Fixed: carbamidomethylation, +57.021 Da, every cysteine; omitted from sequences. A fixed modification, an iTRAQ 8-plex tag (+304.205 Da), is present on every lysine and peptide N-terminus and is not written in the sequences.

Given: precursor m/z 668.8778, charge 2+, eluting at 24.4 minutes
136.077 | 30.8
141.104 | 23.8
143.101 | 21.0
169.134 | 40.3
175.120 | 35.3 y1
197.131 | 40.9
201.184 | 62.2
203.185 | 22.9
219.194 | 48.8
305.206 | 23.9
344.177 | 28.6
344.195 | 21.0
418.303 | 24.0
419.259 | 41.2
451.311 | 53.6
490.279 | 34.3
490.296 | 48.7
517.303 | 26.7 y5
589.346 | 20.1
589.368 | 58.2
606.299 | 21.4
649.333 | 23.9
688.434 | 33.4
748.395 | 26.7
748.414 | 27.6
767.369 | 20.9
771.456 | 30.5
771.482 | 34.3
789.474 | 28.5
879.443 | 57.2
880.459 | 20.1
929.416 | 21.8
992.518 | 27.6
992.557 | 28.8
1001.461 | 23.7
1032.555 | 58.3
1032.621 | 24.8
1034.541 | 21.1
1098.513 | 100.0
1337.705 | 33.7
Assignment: SSVLESVVGR
Match probability: 0.60

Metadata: The sample originates from Arachis hypogaea. Experimental condition: run type: fraction series; material: shell; extract: high-pH reversed-phase peptide fraction; itraq channels: mixed treatment conditions. Proteins were digested with trypsin. Analysis was carried out on TripleTOF 5600.